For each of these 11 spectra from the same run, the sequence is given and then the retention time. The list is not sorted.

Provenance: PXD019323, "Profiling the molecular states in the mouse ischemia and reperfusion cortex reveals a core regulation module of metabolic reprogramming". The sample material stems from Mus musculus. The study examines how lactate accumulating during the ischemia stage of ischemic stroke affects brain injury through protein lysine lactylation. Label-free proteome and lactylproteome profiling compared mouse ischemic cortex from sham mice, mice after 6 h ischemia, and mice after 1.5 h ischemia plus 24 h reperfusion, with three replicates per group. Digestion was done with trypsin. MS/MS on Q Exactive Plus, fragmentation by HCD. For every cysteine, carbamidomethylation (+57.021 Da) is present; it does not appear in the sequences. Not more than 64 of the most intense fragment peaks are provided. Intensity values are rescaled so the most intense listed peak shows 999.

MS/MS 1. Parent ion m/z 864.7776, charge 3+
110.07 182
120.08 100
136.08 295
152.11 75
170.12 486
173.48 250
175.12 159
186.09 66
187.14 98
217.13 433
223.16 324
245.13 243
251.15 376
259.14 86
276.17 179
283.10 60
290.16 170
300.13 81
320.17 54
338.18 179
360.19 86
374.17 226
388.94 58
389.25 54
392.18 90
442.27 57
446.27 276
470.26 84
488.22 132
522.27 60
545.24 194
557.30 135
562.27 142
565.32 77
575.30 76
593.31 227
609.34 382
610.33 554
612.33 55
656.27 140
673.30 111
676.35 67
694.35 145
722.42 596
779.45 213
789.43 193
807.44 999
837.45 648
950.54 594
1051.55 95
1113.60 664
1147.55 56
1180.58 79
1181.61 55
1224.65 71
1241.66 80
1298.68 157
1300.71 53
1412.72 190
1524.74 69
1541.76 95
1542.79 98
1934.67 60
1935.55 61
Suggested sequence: HISPSAK(hib)PFENGQYLDIYGITR
Match probability: 90%
Explained peaks:
Imm-H 110.07
Imm-F 120.08
Imm-Y 136.08
y(1) 175.12
GQ internal 186.09
PF-CO internal 217.13
a(2) 223.16
PF internal 245.13
b(2) 251.15
y(2)-NH3 259.14
y(2) 276.17
NGQ internal 300.13
b(3)-H2O 320.17
b(3) 338.18
PFE internal 374.17
y(3) 389.25
YLD internal 392.18
y(4) 446.27
PSAK(hib) internal 470.26
PFEN internal 488.22
b(5) 522.27
PFENG internal 545.24
y(9)++ 557.30
b(6)-H2O 575.30
b(6) 593.31
y(5) 609.34
y(10)-H2O++ 612.33
PFENGQ internal 673.30
y(6) 722.42
a(7) 779.45
b(7)-H2O 789.43
b(7) 807.44
y(7) 837.45
y(8) 950.54
b(9) 1051.55
y(9) 1113.60
b(10) 1180.58
y(10)-NH3 1224.65
y(10) 1241.66
y(11) 1298.68
y(12) 1412.72
y(13)-NH3 1524.74
y(13) 1541.76
Eluted at 37.9 min

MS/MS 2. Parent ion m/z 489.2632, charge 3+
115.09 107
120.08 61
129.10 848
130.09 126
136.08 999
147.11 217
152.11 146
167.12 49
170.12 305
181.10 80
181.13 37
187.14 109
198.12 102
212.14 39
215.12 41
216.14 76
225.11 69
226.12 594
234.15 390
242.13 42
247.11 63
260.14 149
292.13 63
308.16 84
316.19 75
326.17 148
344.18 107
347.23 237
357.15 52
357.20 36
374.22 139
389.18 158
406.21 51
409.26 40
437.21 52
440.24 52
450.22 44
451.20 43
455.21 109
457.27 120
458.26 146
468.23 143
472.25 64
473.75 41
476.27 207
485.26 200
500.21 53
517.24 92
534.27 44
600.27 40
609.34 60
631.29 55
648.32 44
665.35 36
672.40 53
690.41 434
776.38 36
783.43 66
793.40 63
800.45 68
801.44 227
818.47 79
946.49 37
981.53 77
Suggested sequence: KMPQYQK(hib)ELSK
Match probability: 90%
Explained peaks:
y(1)-H2O 129.10
y(1)-NH3 130.09
Imm-Y 136.08
y(1) 147.11
PQ-CO internal 198.12
y(2)-H2O 216.14
PQ internal 226.12
y(2) 234.15
b(2)-H2O 242.13
b(2) 260.14
QY internal 292.13
K(hib)E-CO internal 316.19
K(hib)E-H2O internal 326.17
K(hib)E internal 344.18
y(3) 347.23
PQY internal 389.18
K(hib)EL internal 457.27
y(4)-H2O 458.26
b(4)-NH3 468.23
y(4) 476.27
b(4) 485.26
PQYQ internal 517.24
b(5)-NH3 631.29
b(5) 648.32
y(5)-H2O 672.40
y(5) 690.41
b(6) 776.38
y(6)-H2O 800.45
y(6)-NH3 801.44
y(6) 818.47
y(7) 981.53
Eluted at 14.8 min

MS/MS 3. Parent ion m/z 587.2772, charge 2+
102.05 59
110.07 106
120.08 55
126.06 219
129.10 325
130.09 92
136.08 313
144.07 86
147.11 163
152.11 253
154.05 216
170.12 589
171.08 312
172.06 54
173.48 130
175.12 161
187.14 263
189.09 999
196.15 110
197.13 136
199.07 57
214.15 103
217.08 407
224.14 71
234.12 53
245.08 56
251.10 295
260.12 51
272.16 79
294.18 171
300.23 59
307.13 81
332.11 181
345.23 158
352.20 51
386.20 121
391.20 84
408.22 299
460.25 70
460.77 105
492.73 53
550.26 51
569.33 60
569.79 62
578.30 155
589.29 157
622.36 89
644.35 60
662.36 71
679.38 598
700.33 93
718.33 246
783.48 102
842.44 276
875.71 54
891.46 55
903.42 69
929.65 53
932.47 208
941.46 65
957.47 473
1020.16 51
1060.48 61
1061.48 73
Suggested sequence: SEDYGK(hib)NFK
Match probability: 90%
Explained peaks:
Imm-E 102.05
Imm-F 120.08
y(1)-H2O 129.10
y(1)-NH3 130.09
Imm-Y 136.08
y(1) 147.11
a(2) 189.09
b(2)-H2O 199.07
b(2) 217.08
ED internal 245.08
GK(hib) internal 272.16
y(2) 294.18
b(3) 332.11
GK(hib)N internal 386.20
y(3)-NH3 391.20
y(3) 408.22
y(4) 622.36
y(5)-NH3 662.36
y(5) 679.38
y(6) 842.44
y(7) 957.47
Eluted at 14.5 min

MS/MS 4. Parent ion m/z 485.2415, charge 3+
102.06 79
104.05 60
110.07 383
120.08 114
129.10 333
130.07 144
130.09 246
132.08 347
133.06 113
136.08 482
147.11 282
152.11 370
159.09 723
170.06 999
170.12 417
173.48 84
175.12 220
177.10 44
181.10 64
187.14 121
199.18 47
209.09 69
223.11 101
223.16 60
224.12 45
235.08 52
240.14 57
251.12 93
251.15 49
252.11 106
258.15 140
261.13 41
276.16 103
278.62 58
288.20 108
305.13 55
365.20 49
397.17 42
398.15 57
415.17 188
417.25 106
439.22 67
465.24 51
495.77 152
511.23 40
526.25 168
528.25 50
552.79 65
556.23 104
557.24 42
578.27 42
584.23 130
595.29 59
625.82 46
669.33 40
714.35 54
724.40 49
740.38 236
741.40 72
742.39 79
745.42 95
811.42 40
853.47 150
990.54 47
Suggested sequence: WYNHIK(hib)SYEK
Match probability: 90%
Explained peaks:
Imm-E 102.06
Imm-H 110.07
y(1)-H2O 129.10
y(2)-NH3++ 130.07
y(1)-NH3 130.09
Imm-Y 136.08
y(1) 147.11
Imm-W 159.09
y(2)-H2O 258.15
y(2) 276.16
NHI internal 365.20
YNH internal 415.17
y(3) 439.22
K(hib)SY internal 465.24
y(7)++ 495.77
y(4) 526.25
y(8)++ 552.79
b(4)-NH3 584.23
y(9)-NH3++ 625.82
y(5) 740.38
y(6) 853.47
y(7) 990.54
Eluted at 17.6 min

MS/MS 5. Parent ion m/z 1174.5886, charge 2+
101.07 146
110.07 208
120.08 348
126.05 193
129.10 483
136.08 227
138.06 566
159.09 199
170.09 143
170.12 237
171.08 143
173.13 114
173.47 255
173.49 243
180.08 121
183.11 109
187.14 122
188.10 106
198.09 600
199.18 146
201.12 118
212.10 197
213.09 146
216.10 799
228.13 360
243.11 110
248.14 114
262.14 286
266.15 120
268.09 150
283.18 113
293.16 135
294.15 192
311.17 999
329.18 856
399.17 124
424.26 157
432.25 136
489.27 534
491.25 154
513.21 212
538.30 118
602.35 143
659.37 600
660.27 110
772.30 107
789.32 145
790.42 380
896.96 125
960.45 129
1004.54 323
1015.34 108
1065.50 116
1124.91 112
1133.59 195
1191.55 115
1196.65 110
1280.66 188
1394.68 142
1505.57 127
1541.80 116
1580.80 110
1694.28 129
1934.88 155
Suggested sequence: QSIINPDWNFEK(hib)MGIGGLDK
Match probability: 90%
Explained peaks:
a(1) 101.07
Imm-F 120.08
y(1)-H2O 129.10
Imm-W 159.09
SI-CO internal 173.13
SI-H2O internal 183.11
a(2) 188.10
b(2)-H2O 198.09
SI internal 201.12
NP internal 212.10
PD internal 213.09
b(2) 216.10
IN internal 228.13
y(2) 262.14
b(3)-H2O 311.17
b(3) 329.18
PDW internal 399.17
b(4)-H2O 424.26
y(4) 432.25
y(5) 489.27
FEK(hib) internal 491.25
NPDW internal 513.21
b(5)-H2O 538.30
y(6) 602.35
y(7) 659.37
PDWNFE internal 789.32
y(8) 790.42
y(9) 1004.54
y(10) 1133.59
y(11) 1280.66
y(13) 1580.80
Eluted at 46.3 min

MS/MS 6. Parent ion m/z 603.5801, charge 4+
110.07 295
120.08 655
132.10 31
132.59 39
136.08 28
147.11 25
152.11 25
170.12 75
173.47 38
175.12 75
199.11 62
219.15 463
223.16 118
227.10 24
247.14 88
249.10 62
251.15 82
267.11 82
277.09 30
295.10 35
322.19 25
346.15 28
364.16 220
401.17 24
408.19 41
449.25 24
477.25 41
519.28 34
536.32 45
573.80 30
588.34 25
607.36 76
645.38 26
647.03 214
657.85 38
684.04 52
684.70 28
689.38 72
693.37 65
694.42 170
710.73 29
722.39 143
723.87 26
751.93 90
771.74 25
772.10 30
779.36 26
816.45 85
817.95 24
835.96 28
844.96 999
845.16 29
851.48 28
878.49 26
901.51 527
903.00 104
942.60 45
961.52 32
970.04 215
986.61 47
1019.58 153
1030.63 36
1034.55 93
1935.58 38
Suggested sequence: VFPEHIGEDVLRPAMLAK(hib)FR
Match probability: 90%
Explained peaks:
Imm-H 110.07
Imm-F 120.08
y(1) 175.12
PE-CO internal 199.11
a(2) 219.15
HI-CO internal 223.16
PE internal 227.10
b(2) 247.14
EH-H2O internal 249.10
HI internal 251.15
EH internal 267.11
y(2) 322.19
PEH-H2O internal 346.15
PEH internal 364.16
GEDV internal 401.17
PEHI internal 477.25
y(3) 536.32
y(9)++ 588.34
y(4) 607.36
y(16)+++ 647.03
y(11)++ 694.42
y(18)+++ 722.39
y(12)++ 751.93
y(13)++ 816.45
y(14)-H2O++ 835.96
y(14)++ 844.96
y(6) 851.48
y(15)++ 901.51
y(16)-NH3++ 961.52
y(16)++ 970.04
y(8) 1019.58
y(17)++ 1034.55
Eluted at 41.4 min

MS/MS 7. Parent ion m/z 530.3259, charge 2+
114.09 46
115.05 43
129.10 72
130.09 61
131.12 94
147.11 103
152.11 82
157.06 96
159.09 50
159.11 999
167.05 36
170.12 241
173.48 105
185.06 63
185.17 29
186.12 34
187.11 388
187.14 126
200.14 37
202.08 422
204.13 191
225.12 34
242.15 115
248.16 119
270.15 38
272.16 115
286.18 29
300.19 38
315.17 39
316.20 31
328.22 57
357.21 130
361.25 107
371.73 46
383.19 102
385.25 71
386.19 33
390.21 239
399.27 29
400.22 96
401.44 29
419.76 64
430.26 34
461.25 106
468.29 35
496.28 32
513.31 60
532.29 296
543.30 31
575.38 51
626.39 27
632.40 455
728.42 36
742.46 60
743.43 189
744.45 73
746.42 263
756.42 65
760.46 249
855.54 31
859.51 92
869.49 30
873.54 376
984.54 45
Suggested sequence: SVLQGK(hib)LTK
Match probability: 90%
Explained peaks:
y(1)-H2O 129.10
y(1)-NH3 130.09
y(1) 147.11
a(2) 159.11
b(2) 187.11
LQ internal 242.15
y(2) 248.16
GK(hib) internal 272.16
b(3) 300.19
K(hib)L internal 328.22
y(3) 361.25
y(6)-H2O++ 371.73
GK(hib)L internal 385.25
QGK(hib) internal 400.22
LQGK(hib) internal 513.31
y(4) 575.38
y(5) 632.40
y(6)-NH3 743.43
y(6) 760.46
y(7)-H2O 855.54
y(7) 873.54
Eluted at 20.1 min

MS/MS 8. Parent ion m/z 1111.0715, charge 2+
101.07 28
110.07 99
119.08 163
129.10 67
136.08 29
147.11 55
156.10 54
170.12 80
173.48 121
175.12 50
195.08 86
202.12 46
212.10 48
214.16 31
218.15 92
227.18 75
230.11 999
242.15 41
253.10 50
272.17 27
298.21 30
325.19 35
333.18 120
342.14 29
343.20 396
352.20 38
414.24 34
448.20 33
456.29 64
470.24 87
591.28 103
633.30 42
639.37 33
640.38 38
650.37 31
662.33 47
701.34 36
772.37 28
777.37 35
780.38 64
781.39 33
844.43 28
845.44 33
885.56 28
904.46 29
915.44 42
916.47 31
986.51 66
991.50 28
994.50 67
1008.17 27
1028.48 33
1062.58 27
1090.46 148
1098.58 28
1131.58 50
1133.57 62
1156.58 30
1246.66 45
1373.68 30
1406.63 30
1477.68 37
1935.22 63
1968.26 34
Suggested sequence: TQILAASYELHK(hib)FYHDAK
Match probability: 90%
Explained peaks:
Imm-Q 101.07
Imm-H 110.07
y(1)-H2O 129.10
Imm-Y 136.08
y(1) 147.11
a(2) 202.12
b(2)-H2O 212.10
QI-CO internal 214.16
y(2) 218.15
IL internal 227.18
b(2) 230.11
QI internal 242.15
HD internal 253.10
ILA internal 298.21
b(3)-H2O 325.19
y(3) 333.18
b(3) 343.20
HK(hib) internal 352.20
FYH internal 448.20
b(4) 456.29
y(4) 470.24
y(5) 633.30
HK(hib)FY internal 662.33
y(6) 780.38
y(7) 994.50
y(8) 1131.58
y(10) 1373.68
Eluted at 32.1 min

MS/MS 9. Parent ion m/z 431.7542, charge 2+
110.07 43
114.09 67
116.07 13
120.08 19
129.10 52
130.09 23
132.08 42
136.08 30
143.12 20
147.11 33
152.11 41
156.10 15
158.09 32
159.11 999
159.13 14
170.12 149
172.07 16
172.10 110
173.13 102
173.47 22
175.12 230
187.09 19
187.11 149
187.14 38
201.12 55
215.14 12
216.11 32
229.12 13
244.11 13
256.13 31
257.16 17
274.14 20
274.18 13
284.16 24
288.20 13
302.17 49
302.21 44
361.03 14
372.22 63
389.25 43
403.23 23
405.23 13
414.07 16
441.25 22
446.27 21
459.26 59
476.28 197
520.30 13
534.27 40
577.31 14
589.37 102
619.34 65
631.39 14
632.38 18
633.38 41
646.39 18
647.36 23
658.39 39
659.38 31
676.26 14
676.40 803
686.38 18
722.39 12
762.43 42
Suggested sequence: SVSLSK(hib)R
Match probability: 90%
Explained peaks:
y(1)-NH3 158.09
a(2) 159.11
SL-CO internal 173.13
y(1) 175.12
b(2) 187.11
SL internal 201.12
b(3)-H2O 256.13
b(3) 274.14
SK(hib)-CO internal 274.18
SK(hib)-H2O internal 284.16
SK(hib) internal 302.17
y(2)-NH3 372.22
y(2) 389.25
y(3)-NH3 459.26
y(3) 476.28
y(4) 589.37
y(5)-H2O 658.39
y(5) 676.40
Eluted at 12.3 min

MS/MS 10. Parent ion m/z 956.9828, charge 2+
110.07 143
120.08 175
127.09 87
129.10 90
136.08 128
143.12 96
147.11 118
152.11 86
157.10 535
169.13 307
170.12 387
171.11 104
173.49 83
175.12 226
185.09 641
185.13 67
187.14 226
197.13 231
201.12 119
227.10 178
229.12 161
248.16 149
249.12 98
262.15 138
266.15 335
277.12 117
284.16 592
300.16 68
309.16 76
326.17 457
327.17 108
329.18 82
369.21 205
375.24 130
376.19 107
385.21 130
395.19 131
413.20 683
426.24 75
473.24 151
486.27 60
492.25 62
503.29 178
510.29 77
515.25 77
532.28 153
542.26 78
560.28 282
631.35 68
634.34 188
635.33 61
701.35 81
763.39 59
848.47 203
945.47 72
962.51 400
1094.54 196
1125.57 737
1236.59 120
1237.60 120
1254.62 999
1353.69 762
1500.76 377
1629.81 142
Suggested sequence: SPVEFVEYNK(hib)MQLSR
Match probability: 90%
Explained peaks:
Imm-F 120.08
Imm-Y 136.08
a(2) 157.10
PV-CO internal 169.13
y(1) 175.12
b(2) 185.09
PV internal 197.13
LS internal 201.12
VE internal 229.12
EF-CO internal 249.12
y(2) 262.15
b(3)-H2O 266.15
EF internal 277.12
b(3) 284.16
PVE internal 326.17
NK(hib) internal 329.18
y(3) 375.24
VEF internal 376.19
b(4)-H2O 395.19
b(4) 413.20
PVEF internal 473.24
y(4)-NH3 486.27
YNK(hib) internal 492.25
y(4) 503.29
a(5) 532.28
b(5)-H2O 542.26
b(5) 560.28
y(5) 634.34
PVEFVE internal 701.35
y(6) 848.47
y(7) 962.51
y(8) 1125.57
y(9)-NH3 1237.60
y(9) 1254.62
y(10) 1353.69
y(11) 1500.76
y(12) 1629.81
Eluted at 36.7 min

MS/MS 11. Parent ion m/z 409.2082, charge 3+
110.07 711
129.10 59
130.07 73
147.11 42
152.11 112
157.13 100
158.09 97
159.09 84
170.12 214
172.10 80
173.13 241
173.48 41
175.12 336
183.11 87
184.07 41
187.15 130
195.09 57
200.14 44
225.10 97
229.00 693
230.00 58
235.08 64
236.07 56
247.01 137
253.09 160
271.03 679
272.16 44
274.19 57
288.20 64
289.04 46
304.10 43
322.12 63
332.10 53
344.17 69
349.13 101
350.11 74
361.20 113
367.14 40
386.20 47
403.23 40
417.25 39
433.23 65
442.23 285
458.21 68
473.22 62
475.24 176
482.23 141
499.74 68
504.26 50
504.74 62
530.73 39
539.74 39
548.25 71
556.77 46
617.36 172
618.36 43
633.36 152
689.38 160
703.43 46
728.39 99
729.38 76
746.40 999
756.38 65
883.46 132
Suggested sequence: LNDHGK(hib)NWR
Match probability: 90%
Explained peaks:
Imm-H 110.07
y(1)-NH3 158.09
Imm-W 159.09
y(1) 175.12
HG internal 195.09
a(2) 200.14
DH-CO internal 225.10
DH internal 253.09
GK(hib) internal 272.16
y(2)-NH3 344.17
y(2) 361.20
NDH internal 367.14
GK(hib)N internal 386.20
y(6)++ 442.23
y(3)-NH3 458.21
y(3) 475.24
y(7)++ 499.74
y(8)-NH3++ 548.25
y(8)++ 556.77
y(4) 689.38
y(5) 746.40
y(6) 883.46
Eluted at 10.5 min